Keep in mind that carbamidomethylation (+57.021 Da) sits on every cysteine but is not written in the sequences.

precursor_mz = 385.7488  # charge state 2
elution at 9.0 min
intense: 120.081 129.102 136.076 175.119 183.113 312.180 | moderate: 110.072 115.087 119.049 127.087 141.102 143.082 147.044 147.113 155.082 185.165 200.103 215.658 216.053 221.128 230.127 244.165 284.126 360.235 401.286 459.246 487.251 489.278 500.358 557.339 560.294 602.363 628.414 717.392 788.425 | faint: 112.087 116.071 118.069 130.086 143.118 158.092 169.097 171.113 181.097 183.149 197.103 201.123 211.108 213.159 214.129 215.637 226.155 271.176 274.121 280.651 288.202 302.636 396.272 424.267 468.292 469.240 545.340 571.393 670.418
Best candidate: AAGAVLLR [99%]
Elemental formula: C34H63N11O9
Precursor mass error: +2.6 ppm
Intensity explained: 22%
Backbone bonds with an ion: 6 of 7
From protein: TauD/TfdA-like domain-containing protein (LOC100843245, A0A0Q3JXA9)
Residues: 118-125
Organism: Brachypodium distachyon
Order taken from the database: none
Marked peaks: 175.119 is y1, 628.414 is y6, 115.087 is a2, 143.082 is b2, 500.358 is y4, 401.286 is y3, 200.103 is b3, 158.092 is y1-NH3, 112.087 is imm(R-NH3), 288.202 is y2, 271.176 is y2-NH3, 571.393 is y5
Probably mixed in: KSVGDLGPADLEGKR [z=4] - 360.235 is y3, 487.251 is b5, 489.278 is y4, 602.363 is y5, 717.392 is y6, 788.425 is y7

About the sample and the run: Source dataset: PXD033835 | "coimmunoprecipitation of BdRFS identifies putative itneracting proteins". Species: Brachypodium distachyon. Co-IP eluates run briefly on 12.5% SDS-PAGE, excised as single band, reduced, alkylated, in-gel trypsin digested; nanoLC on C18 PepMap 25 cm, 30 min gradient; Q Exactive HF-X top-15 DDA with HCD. The sample: material: leaf; health: healthy; extract: co-immunoprecipitation eluate, in-gel trypsin digest. For digestion, trypsin was used. Fragmentation mode: HCD.